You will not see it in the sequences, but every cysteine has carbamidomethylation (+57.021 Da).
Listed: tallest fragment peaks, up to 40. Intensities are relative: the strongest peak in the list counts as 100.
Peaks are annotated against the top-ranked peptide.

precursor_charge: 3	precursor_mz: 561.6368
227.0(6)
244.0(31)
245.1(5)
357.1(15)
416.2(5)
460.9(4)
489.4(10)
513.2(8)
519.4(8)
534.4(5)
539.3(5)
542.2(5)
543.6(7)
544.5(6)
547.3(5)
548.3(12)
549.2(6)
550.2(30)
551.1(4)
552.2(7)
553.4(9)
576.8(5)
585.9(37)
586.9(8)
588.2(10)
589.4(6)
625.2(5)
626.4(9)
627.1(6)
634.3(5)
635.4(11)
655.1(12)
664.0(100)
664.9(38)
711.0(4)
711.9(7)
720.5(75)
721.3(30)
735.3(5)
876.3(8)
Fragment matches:
b2-NH3+ 227.0
b2+ 244.0
b3+ 357.1
y3+ 416.2
b5+ 513.2
b10++ 548.3
y9++ 550.2
y10++ 585.9
y5+ 588.2
y11-H2O++ 626.4
b12++ 634.3
y11++ 635.4
y12-H2O++ or y12-NH3++ 655.1
y12++ 664.0
y13++ 720.5
y6+ 735.3
Proposed peptide: DQIGVANHLFTAIQR (confidence 99%)
Chemical formula: C74H119N23O22; Backbone bonds with an ion: 8 of 14; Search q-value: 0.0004; Measured neutral mass: 1681.889 Da; Order taken from the database: D1-Q2, N7-L9, T11-A12, I13-R15

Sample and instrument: Digestion of the proteins employed trypsin. Dissociation method: CID. Fragment m/z values are accurate only to about 0.5.